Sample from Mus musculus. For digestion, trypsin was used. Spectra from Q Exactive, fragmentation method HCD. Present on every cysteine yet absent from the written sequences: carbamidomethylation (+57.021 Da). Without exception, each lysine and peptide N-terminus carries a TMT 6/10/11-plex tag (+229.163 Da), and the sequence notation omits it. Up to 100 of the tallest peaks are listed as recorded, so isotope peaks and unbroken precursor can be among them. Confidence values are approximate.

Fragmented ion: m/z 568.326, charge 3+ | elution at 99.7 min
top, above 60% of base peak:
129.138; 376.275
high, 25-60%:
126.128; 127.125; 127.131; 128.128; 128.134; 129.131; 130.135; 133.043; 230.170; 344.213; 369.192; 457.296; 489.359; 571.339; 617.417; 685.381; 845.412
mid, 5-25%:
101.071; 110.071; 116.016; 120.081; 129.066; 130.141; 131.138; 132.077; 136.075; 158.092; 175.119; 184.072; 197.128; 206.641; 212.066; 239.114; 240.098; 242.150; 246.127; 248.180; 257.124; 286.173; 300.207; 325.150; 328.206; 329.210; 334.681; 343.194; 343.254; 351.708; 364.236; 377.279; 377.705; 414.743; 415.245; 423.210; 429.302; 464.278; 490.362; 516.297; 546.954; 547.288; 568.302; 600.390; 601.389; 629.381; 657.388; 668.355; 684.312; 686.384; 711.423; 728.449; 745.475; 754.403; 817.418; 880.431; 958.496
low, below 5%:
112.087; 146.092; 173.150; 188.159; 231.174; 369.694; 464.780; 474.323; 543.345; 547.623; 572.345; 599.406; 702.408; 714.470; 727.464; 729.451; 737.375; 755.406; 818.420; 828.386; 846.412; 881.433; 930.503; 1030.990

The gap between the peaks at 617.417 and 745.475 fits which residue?
Between the peaks lies a gap of 128.058, matching glutamine (Q), for which the residue mass is 128.059.

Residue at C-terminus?
That is lysine (K).

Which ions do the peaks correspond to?
101.071 -> Q immonium; 126.128 -> tag reporter; 127.125 -> tag reporter; 127.131 -> tag reporter; 128.128 -> tag reporter; 128.134 -> tag reporter; 129.131 -> tag reporter; 129.138 -> tag reporter; 130.135 -> tag reporter; 130.141 -> tag reporter; 131.138 -> tag reporter; 133.043 -> C(cam) immonium; 230.170 -> cleaved tag; 231.174 -> cleaved tag M+1; 242.150 -> internal-LQ; 257.124 -> internal-QQ; 344.213 -> b1; 376.275 -> y1; 377.279 -> y1 M+1; 429.302 -> a2; 457.296 -> b2; 489.359 -> y2; 490.362 -> y2 M+1; 543.345 -> a3; 571.339 -> b3; 572.345 -> b3 M+1; 599.406 -> y3-H2O; 600.390 -> y3-NH3; 601.389 -> y3-NH3 M+1; 617.417 -> y3; 657.388 -> a4; 668.355 -> b4-NH3; 685.381 -> b4; 686.384 -> b4 M+1; 727.464 -> y4-H2O; 728.449 -> y4-NH3; 729.451 -> y4-NH3 M+1; 745.475 -> y4; 817.418 -> a5; 818.420 -> a5 M+1; 828.386 -> b5-NH3; 845.412 -> b5; 846.412 -> b5 M+1; 930.503 -> a6; 958.496 -> b6

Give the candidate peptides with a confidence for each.
NLNNCLQQLK
Confidence: very strong, 99%

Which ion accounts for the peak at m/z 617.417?
The m/z 617.417 peak is y3, meaning the last 3 residues (QLK), charge 1+.

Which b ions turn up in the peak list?
b1, b2, b3, b4, b5 and b6.

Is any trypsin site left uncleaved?
No.